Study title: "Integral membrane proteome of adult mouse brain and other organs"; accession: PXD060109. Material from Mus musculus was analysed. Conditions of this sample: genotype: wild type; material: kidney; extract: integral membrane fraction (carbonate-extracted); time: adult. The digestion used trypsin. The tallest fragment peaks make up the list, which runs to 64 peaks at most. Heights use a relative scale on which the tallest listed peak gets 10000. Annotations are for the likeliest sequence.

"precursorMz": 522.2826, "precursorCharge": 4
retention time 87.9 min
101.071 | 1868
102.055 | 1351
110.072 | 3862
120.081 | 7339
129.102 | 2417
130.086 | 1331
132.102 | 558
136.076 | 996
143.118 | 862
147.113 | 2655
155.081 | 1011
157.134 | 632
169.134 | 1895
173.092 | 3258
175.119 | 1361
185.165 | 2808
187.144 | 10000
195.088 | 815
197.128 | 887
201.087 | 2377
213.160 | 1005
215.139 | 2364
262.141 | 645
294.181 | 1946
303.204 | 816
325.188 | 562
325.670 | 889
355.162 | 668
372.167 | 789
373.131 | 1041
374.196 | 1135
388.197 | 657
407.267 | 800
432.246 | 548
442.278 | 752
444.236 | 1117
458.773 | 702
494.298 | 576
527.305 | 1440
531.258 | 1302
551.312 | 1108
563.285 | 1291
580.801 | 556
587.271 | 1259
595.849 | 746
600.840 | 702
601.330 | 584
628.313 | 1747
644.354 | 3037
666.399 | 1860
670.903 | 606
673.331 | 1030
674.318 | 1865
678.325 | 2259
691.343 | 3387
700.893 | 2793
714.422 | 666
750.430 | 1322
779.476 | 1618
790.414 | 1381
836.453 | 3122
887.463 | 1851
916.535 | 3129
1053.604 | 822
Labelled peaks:
| m/z | ion |
|---|---|
| 187.144 | a2+ |
| 120.081 | F immonium |
| 110.072 | H immonium |
| 173.092 | internal AE-CO |
| 916.535 | y7+ |
| 836.453 | y14++ |
| 644.354 | y10++ |
| 185.165 | internal VL-CO |
| 700.893 | y11++ |
| 147.113 | y1+ |
| 129.102 | y1-H2O+ |
| 201.087 | internal AE |
| 215.139 | b2+ |
| 666.399 | y5+ |
| 779.476 | y6+ |
| 527.305 | y8++ |
| 102.055 | E immonium |
| 130.086 | y1-NH3+ |
| 750.430 | y12++ |
| 587.271 | b6+ |
| 213.160 | internal VL |
| 136.076 | Y immonium |
| 197.128 | b2-H2O+ |
| 1053.604 | y8+ |
| 372.167 | internal SFH |
| 458.773 | y7++ |
| 600.840 | y9++ |
| 325.188 | y5-NH3++ |
ID: TLAEGDVLSFHHITYRVK - very high
Modifications: none
Molecular formula: C95H148N26O27
Share of listed intensity explained: 62%
Cleavages seen: 11 of 17
Measured neutral mass: 2085.101 Da